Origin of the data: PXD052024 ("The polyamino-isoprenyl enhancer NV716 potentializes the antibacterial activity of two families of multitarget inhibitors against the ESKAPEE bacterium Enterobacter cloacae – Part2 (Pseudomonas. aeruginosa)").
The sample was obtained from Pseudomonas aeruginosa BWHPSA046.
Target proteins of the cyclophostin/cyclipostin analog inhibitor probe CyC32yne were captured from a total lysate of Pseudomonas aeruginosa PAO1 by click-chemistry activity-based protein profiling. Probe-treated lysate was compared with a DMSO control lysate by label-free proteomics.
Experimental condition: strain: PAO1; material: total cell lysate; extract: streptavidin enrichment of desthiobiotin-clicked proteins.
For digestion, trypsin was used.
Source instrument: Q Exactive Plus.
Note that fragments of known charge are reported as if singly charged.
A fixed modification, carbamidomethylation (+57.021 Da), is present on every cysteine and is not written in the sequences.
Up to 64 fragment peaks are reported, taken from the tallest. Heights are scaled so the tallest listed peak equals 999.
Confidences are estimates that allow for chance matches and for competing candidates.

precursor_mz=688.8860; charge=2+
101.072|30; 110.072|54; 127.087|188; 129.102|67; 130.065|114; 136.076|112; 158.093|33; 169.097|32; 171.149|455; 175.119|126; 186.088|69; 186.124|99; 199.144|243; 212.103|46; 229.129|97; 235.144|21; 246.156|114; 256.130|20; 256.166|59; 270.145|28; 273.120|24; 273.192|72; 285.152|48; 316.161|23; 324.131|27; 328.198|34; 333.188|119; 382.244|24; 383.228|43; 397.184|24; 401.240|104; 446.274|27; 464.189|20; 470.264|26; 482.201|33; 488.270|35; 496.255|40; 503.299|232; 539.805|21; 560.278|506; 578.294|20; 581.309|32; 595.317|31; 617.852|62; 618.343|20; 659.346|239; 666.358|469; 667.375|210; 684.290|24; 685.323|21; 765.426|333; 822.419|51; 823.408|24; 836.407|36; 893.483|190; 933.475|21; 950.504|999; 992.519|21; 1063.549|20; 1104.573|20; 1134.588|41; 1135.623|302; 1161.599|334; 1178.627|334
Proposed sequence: VVGLKDFDRTAR, probability 98%
Modified residues: none | Molecular formula: C60H101N19O18 | Precursor error: +0.2 ppm | Explained intensity: 29% | Backbone bonds with an ion: 5 of 11 | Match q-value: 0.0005 | From protein: Replication terminus site-binding protein (A0A6C0L2Q2) | Position in protein: 257-268 | Species: Pseudomonas aeruginosa | Precursor neutral mass: 1375.757 Da
Assigned peaks: a2 (171.15) | y10 (1178.63) | y10-NH3 (1161.60) | b2 (199.14) | y4 (503.30) | y1 (175.12) | y2 (246.16) | y2-NH3 (229.13) | b3 (256.17) | y8-NH3++ (496.26) | y1-NH3 (158.09) | y10-NH3++ (581.31) | y9-NH3 (1104.57)